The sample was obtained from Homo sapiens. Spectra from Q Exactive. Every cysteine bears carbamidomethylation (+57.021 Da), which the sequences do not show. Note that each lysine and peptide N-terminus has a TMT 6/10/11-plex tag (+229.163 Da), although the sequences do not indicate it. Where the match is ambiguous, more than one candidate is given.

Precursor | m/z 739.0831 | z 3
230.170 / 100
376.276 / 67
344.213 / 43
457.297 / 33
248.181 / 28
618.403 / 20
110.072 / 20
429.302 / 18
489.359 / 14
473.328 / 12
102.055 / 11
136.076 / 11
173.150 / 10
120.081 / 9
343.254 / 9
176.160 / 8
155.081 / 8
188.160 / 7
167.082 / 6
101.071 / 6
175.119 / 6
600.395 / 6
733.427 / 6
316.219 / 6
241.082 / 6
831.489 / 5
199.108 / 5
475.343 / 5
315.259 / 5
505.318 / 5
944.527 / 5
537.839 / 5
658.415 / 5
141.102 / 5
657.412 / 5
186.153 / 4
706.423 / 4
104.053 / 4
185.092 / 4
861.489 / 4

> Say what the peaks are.
376.28 → y1+
489.36 → y2+
618.40 → y3+
733.43 → y4+
861.49 → y5+
344.21 → b1+
457.30 → b2+
537.84 → b5++
600.40 → y3-H2O+
944.53 → y6-H3PO4+
316.22 → a1+
429.30 → a2+
706.42 → prec-H3PO4+++
101.07 → Imm-Q
102.06 → Imm-E
136.08 → Imm-Y
230.17 → intact tag

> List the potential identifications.
NLPYKVT[Phospho]QDELK
Probability correct: 0.98

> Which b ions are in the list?
b1, b2 and b5.